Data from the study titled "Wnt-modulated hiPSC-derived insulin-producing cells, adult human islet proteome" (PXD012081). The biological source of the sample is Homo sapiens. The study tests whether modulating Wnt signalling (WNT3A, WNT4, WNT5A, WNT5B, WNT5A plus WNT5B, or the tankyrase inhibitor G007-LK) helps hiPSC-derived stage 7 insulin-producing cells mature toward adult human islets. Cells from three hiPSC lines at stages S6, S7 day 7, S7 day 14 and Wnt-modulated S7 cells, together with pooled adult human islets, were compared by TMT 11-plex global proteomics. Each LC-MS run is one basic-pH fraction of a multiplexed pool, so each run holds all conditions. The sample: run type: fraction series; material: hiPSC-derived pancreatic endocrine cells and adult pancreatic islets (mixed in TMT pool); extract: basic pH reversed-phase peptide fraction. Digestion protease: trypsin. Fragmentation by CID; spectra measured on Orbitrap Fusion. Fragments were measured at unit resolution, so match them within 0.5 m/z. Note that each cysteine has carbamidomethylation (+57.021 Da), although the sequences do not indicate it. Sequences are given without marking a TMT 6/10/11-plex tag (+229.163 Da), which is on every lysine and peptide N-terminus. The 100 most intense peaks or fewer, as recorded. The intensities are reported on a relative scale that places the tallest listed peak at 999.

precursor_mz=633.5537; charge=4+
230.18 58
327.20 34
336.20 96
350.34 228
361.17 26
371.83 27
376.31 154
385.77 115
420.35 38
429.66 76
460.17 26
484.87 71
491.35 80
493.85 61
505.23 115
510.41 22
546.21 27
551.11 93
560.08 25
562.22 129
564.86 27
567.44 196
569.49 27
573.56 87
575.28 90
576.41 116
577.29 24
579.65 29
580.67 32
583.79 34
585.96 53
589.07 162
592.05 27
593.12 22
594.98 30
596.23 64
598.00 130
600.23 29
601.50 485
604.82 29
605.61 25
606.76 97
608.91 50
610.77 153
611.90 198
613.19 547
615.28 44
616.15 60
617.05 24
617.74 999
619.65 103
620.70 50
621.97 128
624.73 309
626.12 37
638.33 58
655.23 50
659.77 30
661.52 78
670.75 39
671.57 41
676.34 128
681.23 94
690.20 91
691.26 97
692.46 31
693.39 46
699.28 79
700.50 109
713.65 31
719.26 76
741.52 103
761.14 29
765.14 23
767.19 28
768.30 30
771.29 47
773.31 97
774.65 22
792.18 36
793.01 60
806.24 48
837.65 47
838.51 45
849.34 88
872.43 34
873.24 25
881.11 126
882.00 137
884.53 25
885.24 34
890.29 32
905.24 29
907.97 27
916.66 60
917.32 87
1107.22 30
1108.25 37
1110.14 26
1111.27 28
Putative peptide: CN[Deamidated]GHASECM[Oxidation]KNEFDK, very high
Chemical formula: C96[13C]12H170N25[15N]3O35S3
Calculated mass: 2530.1859 Da
Backbone bonds with an ion: 10 of 14
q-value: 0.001
Source protein: Laminin subunit gamma-1 (LAMC1, P11047)
Organism: Homo sapiens
Order taken from the database: C1-N2, S6-E7, M9-K10, E12-F13
Peak identities: {"376.31": "y1+", "491.35": "y2+", "773.31": "y8++", "917.32": "y11++", "611.90": "y11+++", "676.34": "y13+++", "505.23": "b2+", "562.22": "b3+", "699.28": "b4+", "350.34": "b4++", "385.77": "b5++", "573.56": "b8++", "551.11": "b10+++", "589.07": "b11+++", "681.23": "b4-H2O+ or b13+++"}